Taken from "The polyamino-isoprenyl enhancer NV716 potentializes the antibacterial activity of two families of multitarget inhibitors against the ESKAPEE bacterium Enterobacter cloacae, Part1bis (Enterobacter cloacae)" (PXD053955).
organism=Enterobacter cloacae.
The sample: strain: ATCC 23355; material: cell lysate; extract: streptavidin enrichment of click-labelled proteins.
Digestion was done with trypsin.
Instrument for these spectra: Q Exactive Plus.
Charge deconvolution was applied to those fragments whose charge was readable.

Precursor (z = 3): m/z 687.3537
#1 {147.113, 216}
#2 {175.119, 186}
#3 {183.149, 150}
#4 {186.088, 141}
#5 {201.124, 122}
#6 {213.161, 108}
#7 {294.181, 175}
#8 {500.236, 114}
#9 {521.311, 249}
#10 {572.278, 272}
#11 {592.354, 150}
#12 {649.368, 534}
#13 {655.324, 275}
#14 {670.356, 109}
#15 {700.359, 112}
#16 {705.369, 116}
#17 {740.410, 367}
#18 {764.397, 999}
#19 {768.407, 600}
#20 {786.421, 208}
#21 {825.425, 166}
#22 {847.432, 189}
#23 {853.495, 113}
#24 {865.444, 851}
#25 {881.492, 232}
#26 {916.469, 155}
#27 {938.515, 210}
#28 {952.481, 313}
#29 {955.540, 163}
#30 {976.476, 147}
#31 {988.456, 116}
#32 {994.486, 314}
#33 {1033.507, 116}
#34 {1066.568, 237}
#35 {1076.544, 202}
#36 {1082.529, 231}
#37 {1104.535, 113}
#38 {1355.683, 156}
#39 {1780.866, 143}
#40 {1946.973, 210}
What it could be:
- IPLSHGYLGQETN[Deamidated]GAGGLFK [high]
Modifications: deamidation on N13
Monoisotopic mass: 2059.0375 Da
Mass error: +0.9 ppm
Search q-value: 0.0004
Residues whose order the peaks leave open: P2-Y7, G16-L18
Fragment ions: 147.113 [y(1)], 183.149 [a(2)], 186.088 [internal-GQ], 201.124 [internal-LS], 294.181 [y(2)], 521.311 [y(5)], 592.354 [y(6)], 649.368 [y(7)], 655.324 [internal-PLSHGY], 740.410 [a(7)], 764.397 [y(8)], 768.407 [b(7)], 847.432 [y(9)-H2O], 853.495 [a(8)], 865.444 [y(9)], 881.492 [b(8)], 938.515 [b(9)], 976.476 [y(10)-H2O], 994.486 [y(10)], 1066.568 [b(10)], 1104.535 [y(11)-H2O], 1946.973 [y(19)]